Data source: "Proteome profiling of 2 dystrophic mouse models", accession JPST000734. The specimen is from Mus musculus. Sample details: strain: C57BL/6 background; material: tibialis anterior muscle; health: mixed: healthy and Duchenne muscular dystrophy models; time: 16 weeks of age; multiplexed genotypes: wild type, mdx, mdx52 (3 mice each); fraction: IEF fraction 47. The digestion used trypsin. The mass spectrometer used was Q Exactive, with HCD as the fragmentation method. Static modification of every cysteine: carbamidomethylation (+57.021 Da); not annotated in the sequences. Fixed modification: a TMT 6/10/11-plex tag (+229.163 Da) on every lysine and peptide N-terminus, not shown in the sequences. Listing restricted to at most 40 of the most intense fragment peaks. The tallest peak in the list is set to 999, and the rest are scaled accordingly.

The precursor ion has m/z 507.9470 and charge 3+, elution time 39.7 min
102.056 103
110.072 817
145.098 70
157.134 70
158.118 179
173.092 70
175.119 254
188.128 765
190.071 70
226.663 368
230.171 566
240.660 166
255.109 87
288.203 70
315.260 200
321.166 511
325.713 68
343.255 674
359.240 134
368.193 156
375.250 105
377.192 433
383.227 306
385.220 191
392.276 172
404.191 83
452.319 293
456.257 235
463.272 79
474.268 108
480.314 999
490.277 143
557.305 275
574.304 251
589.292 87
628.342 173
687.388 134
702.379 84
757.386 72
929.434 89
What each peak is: y1 = 175.119; y3 = 385.220; y4 = 456.257; y5 = 557.305; y6 = 628.342; y7 = 757.386; y9 = 929.434; b1 = 343.255; b2 = 480.314; b2++ = 240.660; b4++ = 325.713; b5++ = 383.227; y2-NH3 = 255.109; y3-NH3 = 368.193; a1 = 315.260; a2 = 452.319; internal AT-CO = 145.098; internal AT = 173.092; Imm-E = 102.056; Imm-H = 110.072; cleaved tag = 230.171
Interpretation: LHIGDEATALD(-h2o)R 0.90
Elemental formula: C63[13C]4H109N18[15N]O21 | Theoretical neutral mass: 1520.8150 Da | Mass error: +2.7 ppm | Intensity explained: 60% | Backbone bonds with an ion: 10 of 11 | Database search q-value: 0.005 | Source protein: Dual specificity phosphatase 29 (Dusp29, Q8BK84) | Stretches of unproven order: L10-D11